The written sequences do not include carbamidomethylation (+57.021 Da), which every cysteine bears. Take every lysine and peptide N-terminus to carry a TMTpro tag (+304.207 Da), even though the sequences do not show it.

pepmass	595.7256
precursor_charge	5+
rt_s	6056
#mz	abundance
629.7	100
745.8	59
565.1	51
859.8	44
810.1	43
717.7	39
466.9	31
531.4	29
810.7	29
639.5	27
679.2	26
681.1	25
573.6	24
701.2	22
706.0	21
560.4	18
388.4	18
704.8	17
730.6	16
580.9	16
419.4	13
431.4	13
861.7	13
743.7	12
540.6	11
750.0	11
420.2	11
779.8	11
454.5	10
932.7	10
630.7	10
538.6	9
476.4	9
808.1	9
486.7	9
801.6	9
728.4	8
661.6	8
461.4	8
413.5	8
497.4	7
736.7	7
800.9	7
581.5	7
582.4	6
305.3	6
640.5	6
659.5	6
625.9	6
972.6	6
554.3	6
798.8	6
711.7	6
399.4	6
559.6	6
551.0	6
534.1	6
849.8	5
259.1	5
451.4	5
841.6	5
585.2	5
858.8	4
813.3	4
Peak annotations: y3 +WDR at 476.4, y5 +HD at 728.4, y6++ +K at 580.9, y8++ +TV at 681.1, y8+++ at 454.5, y9++ +E at 745.8, y10++ +E at 810.1, y10+++ at 540.6, y11++ +V at 859.8, y11+++ at 573.6, y12+++ +K at 717.7, y13+++ +W at 779.8, b1 +N at 419.4, b3 +YG at 639.5, b5++ +WK at 629.7, b6++ +V at 679.2, b8++ +EE at 808.1, b11+++ +TVK at 750.0, a2 at 554.3, b3 isotope at 640.5
Possible sequences:
1) NYGWKVEETVKHDWDR	0.99
Modified residues: only the fixed ones
Chemical formula: C117[13C]21H207N29[15N]6O37
Theoretical neutral mass: 2973.5919 Da
Error: -0.1 ppm
Matched intensity: 50%
Backbone bonds with an ion: 10 of 15
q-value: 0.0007
Protein match: Thioredoxin reductase 1, cytoplasmic (TXNRD1, Q16881)
Protein positions: 235-250
Taxon: Homo sapiens
Precursor neutral mass: 2973.592 Da
Residues whose order the peaks leave open: Y2-G3, T9-V10, H12-D13, W14-R16

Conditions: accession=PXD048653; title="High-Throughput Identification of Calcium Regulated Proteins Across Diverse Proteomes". The origin of the sample is Homo sapiens. The sample: strain: HEK293T; material: cell lysate, soluble fraction after heating; treatment: thermal gradient 42-62 °C (PISA). Digestion: trypsin. Mass spectrometer Orbitrap Eclipse, fragmentation CID. MS2 resolution: low (0.5 m/z tolerance).